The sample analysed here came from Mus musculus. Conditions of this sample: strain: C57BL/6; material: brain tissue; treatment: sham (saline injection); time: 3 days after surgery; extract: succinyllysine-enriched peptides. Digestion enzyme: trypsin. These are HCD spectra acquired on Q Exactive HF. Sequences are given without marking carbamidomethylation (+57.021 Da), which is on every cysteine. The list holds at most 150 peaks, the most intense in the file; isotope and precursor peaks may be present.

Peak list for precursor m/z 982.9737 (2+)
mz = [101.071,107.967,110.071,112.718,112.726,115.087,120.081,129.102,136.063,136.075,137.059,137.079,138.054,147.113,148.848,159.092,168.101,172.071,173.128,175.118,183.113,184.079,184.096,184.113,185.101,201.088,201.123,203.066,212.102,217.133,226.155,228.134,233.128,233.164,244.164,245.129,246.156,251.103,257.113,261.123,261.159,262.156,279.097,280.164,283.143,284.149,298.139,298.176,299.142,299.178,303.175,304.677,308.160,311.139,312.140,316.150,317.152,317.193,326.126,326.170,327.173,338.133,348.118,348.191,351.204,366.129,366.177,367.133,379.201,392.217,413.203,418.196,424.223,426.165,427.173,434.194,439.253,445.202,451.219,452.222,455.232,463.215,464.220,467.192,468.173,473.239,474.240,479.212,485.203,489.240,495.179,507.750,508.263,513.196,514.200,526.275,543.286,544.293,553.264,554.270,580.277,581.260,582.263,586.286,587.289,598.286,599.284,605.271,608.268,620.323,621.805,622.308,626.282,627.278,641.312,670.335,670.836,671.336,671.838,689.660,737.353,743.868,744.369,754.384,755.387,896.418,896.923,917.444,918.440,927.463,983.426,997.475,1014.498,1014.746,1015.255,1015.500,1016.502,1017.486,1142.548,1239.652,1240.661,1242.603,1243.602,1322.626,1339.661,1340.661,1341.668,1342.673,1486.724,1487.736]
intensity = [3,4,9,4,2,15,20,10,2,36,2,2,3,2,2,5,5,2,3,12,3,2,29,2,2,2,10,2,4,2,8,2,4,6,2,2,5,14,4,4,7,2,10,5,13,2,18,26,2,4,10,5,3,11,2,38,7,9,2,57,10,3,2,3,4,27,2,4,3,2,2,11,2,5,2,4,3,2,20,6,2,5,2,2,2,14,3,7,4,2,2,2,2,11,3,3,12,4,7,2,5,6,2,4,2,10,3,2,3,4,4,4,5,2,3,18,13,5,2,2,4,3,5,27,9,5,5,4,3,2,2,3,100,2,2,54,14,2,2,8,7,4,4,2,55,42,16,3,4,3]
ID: LSDYFPK(+100.02)PYPNPEAAR (confidence 99%)
PTMs: succinylation on K7 | Calculated mass: 1963.9316 Da | Precursor mass error: +0.6 ppm | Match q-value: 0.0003 | Source protein: Cytochrome c1, heme protein, mitochondrial (Cyc1, Q9D0M3) | Taxon: Mus musculus
Explained peaks: 1014.498 y9; 326.170 int(PK(+100.02)); 1339.661 y11; 1015.500 y9 iso1; 1340.661 y11 iso1; 316.150 b3; 136.075 imm. Y; 754.384 y7; 366.129 int(SDY); 298.176 int(PK(+100.02)-CO); 120.081 imm. F; 451.219 a4; 670.335 y11^2+; 298.139 b3-H2O; 1341.668 y11 iso2; 251.103 int(DY-CO); 1016.502 y9 iso2; 473.239 int(FPK(+100.02)); 670.836 y11^2+ iso1; 283.143 int(YF-CO); 175.118 y1; 543.286 y5; 311.139 int(YF); 513.196 int(SDYF); 598.286 a5; 279.097 int(DY); 201.123 b2; 327.173 int(PK(+100.02)) iso1; 755.387 y7 iso1; 317.193 y3; 479.212 b4; 317.152 b3 iso1; 452.222 a4 iso1; 626.282 b5; 671.336 y11^2+ iso2; 426.165 int(DYF); 744.369 y12^2+ iso1; 246.156 y2; 367.133 int(SDY) iso1; 1242.603 y10; 586.286 int(PK(+100.02)PY); 1243.602 y10 iso1; 621.805 y10^2+; 917.444 y8; 212.102 int(PN); 737.353 y7-NH3; 544.293 y5 iso1; 1486.724 y12; 261.123 int(PY); 299.178 int(PK(+100.02)-CO) iso1; 622.308 y10^2+ iso1; 233.128 int(PY-CO); 599.284 a5 iso1; 918.440 y8 iso1; 474.240 int(FPK(+100.02)) iso1; 173.128 a2; 183.113 b2-H2O; 1342.673 y11 iso3; 608.268 b5-H2O; 997.475 y9-NH3; 743.868 y12^2+; 1487.736 y12 iso1; 514.200 int(SDYF) iso1; 137.079 imm. Y iso1; 312.140 int(YF) iso1; 245.129 int(FP); 299.142 b3-H2O iso1; 348.118 int(SDY-H2O); 201.088 int(EA); 587.289 int(PK(+100.02)PY) iso1; 203.066 int(SD); 284.149 int(YF-CO) iso1; 507.750 y9^2+; 427.173 int(DYF) iso1; 217.133 int(FP-CO); 671.838 y11^2+ iso3; 1322.626 y11-NH3